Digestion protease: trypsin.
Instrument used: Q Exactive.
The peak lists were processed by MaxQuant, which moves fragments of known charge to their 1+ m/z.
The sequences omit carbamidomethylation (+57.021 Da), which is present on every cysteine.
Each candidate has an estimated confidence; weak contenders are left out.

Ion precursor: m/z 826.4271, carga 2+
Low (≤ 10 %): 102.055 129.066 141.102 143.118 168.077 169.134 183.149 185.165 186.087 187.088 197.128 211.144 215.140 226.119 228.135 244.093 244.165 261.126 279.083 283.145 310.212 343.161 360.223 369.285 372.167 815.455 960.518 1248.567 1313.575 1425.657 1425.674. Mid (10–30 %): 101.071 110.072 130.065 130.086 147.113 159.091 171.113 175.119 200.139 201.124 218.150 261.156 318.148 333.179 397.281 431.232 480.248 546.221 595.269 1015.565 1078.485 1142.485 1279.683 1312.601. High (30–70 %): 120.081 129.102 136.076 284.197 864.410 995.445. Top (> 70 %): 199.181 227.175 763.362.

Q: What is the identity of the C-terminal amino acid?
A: Lysine, written K.

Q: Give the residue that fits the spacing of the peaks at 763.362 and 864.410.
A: Peak-to-peak difference 101.048; matches threonine (T), residue mass 101.048.

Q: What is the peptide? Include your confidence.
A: LILGLM[Oxidation]MTPADFDAK
Reliability: very high
Lower-ranked matches: none

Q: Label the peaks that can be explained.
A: 120.081 F immonium, 129.102 y1-H2O, 130.086 y1-NH3, 143.118 LG-CO internal, 147.113 y1, 171.113 LG internal, 199.181 a2, 200.139 y2-H2O, 201.124 y2-NH3, 218.150 y2, 227.175 b2, 261.126 LM[Oxidation] internal, 279.083 M[Oxidation]M internal, 284.197 ILG internal, 318.148 GLM[Oxidation] internal, 333.179 y3, 369.285 a4, 397.281 b4, 431.232 LGLM[Oxidation] internal, 480.248 y4, 546.221 PADFD internal, 595.269 y5, 763.362 y7, 864.410 y8, 995.445 y9, 1078.485 y10-CH4SO, 1142.485 y10, 1312.601 y12, 1425.674 y13